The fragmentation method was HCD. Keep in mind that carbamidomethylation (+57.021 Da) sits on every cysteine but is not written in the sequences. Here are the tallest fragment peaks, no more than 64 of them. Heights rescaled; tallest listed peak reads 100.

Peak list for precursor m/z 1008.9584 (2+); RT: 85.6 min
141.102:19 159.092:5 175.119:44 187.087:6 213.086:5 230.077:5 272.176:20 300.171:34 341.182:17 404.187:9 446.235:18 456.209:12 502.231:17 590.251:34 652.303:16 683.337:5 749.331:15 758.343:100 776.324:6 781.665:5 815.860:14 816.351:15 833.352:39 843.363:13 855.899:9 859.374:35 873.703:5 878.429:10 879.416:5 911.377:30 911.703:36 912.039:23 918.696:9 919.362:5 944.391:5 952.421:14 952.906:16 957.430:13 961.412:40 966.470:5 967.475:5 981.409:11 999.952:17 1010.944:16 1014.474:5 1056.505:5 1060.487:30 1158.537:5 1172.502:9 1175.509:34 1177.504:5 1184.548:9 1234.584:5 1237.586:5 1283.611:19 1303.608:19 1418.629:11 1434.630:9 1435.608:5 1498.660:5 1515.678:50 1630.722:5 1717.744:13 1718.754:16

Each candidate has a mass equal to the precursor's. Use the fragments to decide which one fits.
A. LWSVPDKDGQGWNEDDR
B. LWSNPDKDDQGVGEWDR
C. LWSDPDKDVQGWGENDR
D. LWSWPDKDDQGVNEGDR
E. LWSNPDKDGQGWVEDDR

Which one? C, LWSDPDKDVQGWGENDR. Looking at matched b and y ions, we get 7 for A, 7 for B, 23 for C, 8 for D and 7 for E.

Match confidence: 99%
Assignments: imm(W) 159.092; y1 175.119; int DP 213.086; int ND 230.077; a2 272.176; b2 300.171; int PDK 341.182; y3 404.187; int DPDK 456.209; b4 502.231; y5 590.251; y11(2+) 652.303; int PDKDVQ 683.337; y13-18(2+) 749.331; y13(2+) 758.343; y6 776.324; y14(2+) 815.860; y7 833.352; y15(2+) 859.374; y8-17 944.391; y16(2+) 952.421; b8 957.430; y8 961.412; precursor-18(2+) 999.952; b9 1056.505; y9 1060.487; y10 1175.509; b10 1184.548; y11 1303.608; y12 1418.629; y13-17 1498.660; y13 1515.678; y14 1630.722; y15 1717.744; y15 iso1 1718.754